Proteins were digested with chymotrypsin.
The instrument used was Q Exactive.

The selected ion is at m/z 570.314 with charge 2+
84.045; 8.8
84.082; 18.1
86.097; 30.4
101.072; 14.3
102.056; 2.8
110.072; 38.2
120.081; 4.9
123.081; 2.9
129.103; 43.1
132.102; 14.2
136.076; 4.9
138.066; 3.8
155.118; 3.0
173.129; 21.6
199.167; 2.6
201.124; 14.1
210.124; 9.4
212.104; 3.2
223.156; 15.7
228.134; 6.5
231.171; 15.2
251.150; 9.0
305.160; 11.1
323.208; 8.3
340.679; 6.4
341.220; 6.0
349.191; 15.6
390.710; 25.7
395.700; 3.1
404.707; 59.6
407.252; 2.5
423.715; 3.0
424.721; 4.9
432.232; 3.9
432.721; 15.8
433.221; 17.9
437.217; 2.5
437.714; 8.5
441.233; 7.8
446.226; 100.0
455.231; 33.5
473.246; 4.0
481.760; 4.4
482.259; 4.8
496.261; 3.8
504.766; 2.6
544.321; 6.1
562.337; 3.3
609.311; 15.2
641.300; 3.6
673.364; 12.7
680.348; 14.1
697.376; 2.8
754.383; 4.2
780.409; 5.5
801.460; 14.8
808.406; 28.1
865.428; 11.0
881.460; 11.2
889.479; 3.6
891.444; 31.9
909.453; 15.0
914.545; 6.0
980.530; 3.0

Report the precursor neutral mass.
The expression (m/z − 1.00728) × 2 evaluates to 1138.613 Da.

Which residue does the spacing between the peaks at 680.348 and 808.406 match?
The gap equals 128.058 and corresponds to glutamine (Q), which has a residue mass of 128.059.

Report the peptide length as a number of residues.
Length: 10 residues.

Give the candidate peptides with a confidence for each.
- HIRSDAQTVL (prob. 99%)

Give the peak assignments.
132.102,y1
231.171,y2
889.479,y8
251.150,b2
407.252,b3
609.311,b5
305.160,b5++
680.348,b6
340.679,b6++
808.406,b7
404.707,b7++
909.453,b8
455.231,b8++
504.766,b9++
395.700,b7-H2O++
891.444,b8-H2O
446.226,b8-H2O++
223.156,a2
780.409,a7
881.460,a8
173.129,int TV-CO
201.124,int TV
84.045,Q-NH3 immonium
86.097,L/I immonium
101.072,Q immonium
110.072,H immonium

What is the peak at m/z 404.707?
The identity of the m/z 404.707 peak is b7++: the first 7 residues (HIRSDAQ), charge 2+.

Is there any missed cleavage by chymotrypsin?
Count: 0.